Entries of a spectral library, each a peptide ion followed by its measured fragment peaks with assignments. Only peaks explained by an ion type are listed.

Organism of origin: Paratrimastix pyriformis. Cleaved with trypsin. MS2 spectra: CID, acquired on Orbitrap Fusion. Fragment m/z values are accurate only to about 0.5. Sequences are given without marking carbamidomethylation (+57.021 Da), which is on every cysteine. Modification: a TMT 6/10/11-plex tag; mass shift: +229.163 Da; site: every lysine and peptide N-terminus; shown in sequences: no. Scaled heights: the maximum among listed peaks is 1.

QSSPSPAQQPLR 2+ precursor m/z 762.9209
330.2 0.074 a1; 358.2 0.252 b1; 368.2 0.127 y3-17; 385.2 0.161 y3; 417.2 0.052 a2; 427.2 0.055 b2-18; 445.2 0.246 b2; 496.4 0.051 y4-17; 504.3 0.181 a3; 514.2 0.150 b3-18
532.3 0.577 b3; 716.4 0.317 b5; 717.3 0.063 b5 isotope; 754.1 0.833 precursor-18^2; 809.6 0.332 y7; 993.7 1.000 y9; 1012.6 0.161 b8; 1080.6 0.246 y10; 1081.4 0.053 y10 isotope; 1140.7 0.410 b9
1149.7 0.058 y11-18; 1167.8 0.675 y11
Certainty: high, 99%

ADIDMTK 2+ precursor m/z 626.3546
273.3 0.060 a1; 301.2 0.097 b1; 376.3 0.191 y1; 416.2 0.715 b2; 477.4 0.158 y2; 529.3 0.163 b3; 590.4 0.051 y3-18; 608.3 1.000 y3; 617.4 0.448 precursor-18^2; 644.3 0.897 b4
723.3 0.260 y4; 775.4 0.142 b5; 836.5 0.500 y5; 837.6 0.054 y5 isotope; 876.5 0.184 b6; 951.6 0.167 y6
Certainty: high, 99%

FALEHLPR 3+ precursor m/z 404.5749
175.2 0.102 y1; 254.2 0.029 y2-18; 255.2 0.033 y2-17; 261.7 1.000 y4^2; 272.3 0.726 y2; 317.2 0.145 y5-18^2; 326.3 0.072 y5^2; 367.3 0.024 y3-18; 377.3 0.055 b1; 382.7 0.031 y6^2
385.3 0.951 y3; 386.3 0.093 y3 isotope; 398.7 0.514 precursor-18^3; 414.3 0.891 b5^2; 420.3 0.018 a2; 448.3 0.419 b2; 449.4 0.030 b2 isotope; 470.7 0.236 b6^2; 522.3 0.635 y4; 523.4 0.084 y4 isotope
533.4 0.022 a3; 561.3 0.601 b3; 562.3 0.095 b3 isotope; 651.4 0.097 y5; 690.4 0.862 b4; 691.6 0.087 b4 isotope; 827.6 0.040 b5
Certainty: high, 99%

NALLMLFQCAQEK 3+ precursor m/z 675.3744
359.2 0.199 y1-17; 360.2 0.069 y1-17 isotope; 376.3 0.667 y1; 377.3 0.065 y1 isotope; 398.3 0.216 b2-17; 432.8 0.153 y5^2; 443.3 0.327 b6^2; 487.4 0.264 y2-18; 496.8 0.109 y6^2; 505.4 0.493 y2
516.8 0.337 b7^2; 528.5 0.177 b3; 570.4 0.110 y7^2; 615.4 0.282 y3-18; 633.4 0.433 y3; 641.4 0.151 b4; 660.8 0.726 b9^2; 686.4 0.052 y4-18; 696.4 0.154 b10^2; 704.5 0.346 y4
760.5 0.072 b11^2; 772.4 0.333 b5; 825.0 1.000 b12^2; 864.6 0.334 y5; 885.7 0.625 b6; 992.6 0.141 y6; 1032.7 0.330 b7; 1160.9 0.193 b8; 1320.8 0.044 b9; 1391.9 0.056 b10
Certainty: high, 99%

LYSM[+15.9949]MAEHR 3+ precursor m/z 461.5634
175.2 0.202 y1; 312.3 0.416 y2; 322.2 0.111 y5^2; 361.7 0.311 b4-18^2; 395.7 0.182 y6^2; 436.2 0.209 b5^2; 455.6 0.626 precursor-18^3; 506.3 0.271 b2; 512.3 1.000 y4; 513.3 0.142 y4 isotope
575.3 0.225 b3-18; 576.4 0.086 b3-18 isotope; 593.4 0.452 b3; 594.4 0.084 b3 isotope; 643.3 0.376 y5; 740.3 0.429 b4; 741.3 0.109 b4 isotope; 871.6 0.118 b5
Certainty: fairly high, 85%
Could also be: LYSMM[+15.9949]AEHR, very low, 15%